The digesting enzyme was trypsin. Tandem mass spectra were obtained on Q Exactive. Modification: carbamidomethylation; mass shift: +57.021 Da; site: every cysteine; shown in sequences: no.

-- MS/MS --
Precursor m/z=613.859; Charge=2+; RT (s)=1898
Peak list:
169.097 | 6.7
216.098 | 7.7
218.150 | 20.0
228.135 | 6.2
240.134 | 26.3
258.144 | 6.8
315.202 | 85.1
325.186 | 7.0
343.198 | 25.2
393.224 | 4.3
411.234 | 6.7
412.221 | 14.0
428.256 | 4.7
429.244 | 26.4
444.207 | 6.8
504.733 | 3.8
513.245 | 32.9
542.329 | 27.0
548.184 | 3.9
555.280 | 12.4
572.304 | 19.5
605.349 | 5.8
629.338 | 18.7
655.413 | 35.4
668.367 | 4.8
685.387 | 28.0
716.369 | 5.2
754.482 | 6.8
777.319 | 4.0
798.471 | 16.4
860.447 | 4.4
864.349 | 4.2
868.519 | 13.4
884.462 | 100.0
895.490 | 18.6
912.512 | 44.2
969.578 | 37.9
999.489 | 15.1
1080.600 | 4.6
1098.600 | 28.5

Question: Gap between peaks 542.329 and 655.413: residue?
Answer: A residue mass of 113.084, that of leucine or isoleucine (L/I), matches the observed gap of 113.084.

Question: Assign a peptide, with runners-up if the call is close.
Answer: KETNVLLNPAK
Estimated probability: 99%

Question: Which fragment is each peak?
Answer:
169.097 PA internal
216.098 TN internal
218.150 y2
228.135 LN internal
240.134 b2-H2O
258.144 b2
315.202 y3
325.186 LNP internal
343.198 b6²⁺
411.234 y4-H2O
412.221 y4-NH3
429.244 y4
444.207 ETNV internal
542.329 y5
555.280 b5-NH3
572.304 b5
605.349 p-NH3²⁺
655.413 y6
668.367 b6-NH3
685.387 b6
754.482 y7
798.471 b7
868.519 y8
895.490 b8-NH3
912.512 b8
969.578 y9
1080.600 b10

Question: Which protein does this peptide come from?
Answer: Complement C3 (LOC106595495, A0A1S3QRL5), residues 944 to 954; the same sequence is also encoded elsewhere (other genes: 3).

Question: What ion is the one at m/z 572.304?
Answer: m/z 572.304 is labelled b5, which refers to the first 5 residues (KETNV), charge 1+.

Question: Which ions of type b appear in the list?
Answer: b2, b5, b6, b7, b8 and b10.